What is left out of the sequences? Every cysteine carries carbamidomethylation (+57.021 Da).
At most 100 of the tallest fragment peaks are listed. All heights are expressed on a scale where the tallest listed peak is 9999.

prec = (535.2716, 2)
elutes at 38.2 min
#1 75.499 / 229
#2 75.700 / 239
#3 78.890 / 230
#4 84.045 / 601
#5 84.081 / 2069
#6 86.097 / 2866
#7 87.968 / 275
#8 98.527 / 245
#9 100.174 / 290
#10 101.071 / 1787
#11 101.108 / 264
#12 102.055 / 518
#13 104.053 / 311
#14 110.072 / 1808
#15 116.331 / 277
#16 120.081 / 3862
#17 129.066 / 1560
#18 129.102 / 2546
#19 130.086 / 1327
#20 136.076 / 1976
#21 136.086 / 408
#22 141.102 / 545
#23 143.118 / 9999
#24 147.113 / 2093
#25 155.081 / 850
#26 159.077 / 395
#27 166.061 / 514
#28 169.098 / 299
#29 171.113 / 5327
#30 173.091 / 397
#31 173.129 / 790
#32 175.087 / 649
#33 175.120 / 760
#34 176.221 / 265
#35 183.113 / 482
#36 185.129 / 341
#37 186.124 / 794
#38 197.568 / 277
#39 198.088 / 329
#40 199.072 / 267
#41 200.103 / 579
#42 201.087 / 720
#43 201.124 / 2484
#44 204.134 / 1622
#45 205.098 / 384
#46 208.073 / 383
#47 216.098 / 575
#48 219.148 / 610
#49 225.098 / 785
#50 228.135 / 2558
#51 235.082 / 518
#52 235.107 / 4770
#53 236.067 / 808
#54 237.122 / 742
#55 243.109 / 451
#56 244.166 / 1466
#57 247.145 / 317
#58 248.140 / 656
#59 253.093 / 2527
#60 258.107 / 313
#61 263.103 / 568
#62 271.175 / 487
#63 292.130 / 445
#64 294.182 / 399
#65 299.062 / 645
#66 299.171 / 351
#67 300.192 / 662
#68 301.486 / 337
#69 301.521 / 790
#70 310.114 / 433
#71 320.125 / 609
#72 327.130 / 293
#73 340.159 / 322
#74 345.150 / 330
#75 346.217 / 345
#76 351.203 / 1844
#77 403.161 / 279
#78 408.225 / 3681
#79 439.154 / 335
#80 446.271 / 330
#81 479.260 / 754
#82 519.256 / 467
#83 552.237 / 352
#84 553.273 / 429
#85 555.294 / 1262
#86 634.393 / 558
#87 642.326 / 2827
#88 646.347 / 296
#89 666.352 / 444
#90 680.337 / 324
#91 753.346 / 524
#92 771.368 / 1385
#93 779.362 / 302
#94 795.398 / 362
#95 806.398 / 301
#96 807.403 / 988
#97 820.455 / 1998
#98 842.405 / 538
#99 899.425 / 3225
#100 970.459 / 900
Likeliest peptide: VAGAESFGFGK
Confidence: very high
Mods: none | Calculated monoisotopic mass: 1068.5240 Da | Share of listed intensity explained: 59% | Stretches of unproven order: none
Ion assignments: 147.11 = y1; 204.13 = y2; 351.20 = y3; 408.23 = y4; 555.29 = y5; 642.33 = y6; 771.37 = y7; 842.41 = y8; 899.43 = y9; 970.46 = y10; 171.11 = b2; 228.14 = b3; 299.17 = b4; 129.10 = y1-H2O; 130.09 = y1-NH3; 186.12 = y2-H2O; 143.12 = a2; 271.18 = a4; 101.07 = int. AG-CO; 129.07 = int. AG; 173.09 = int. AE-CO; 200.10 = int. AGA; 201.09 = int. AE; 205.10 = int. FG; 235.11 = int. SF; 258.11 = int. GAE; 292.13 = int. SFG; 84.05 = immonium E-H2O; 84.08 = immonium K-NH3; 101.11 = immonium K; 102.06 = immonium E; 120.08 = immonium F

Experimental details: The sample was taken from Streptomyces peucetius subsp. caesius. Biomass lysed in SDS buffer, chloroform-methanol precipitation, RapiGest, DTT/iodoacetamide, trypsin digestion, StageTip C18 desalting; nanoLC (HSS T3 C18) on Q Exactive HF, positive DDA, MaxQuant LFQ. Digestion of the proteins employed trypsin. How were the spectra acquired? On Q Exactive HF, using HCD.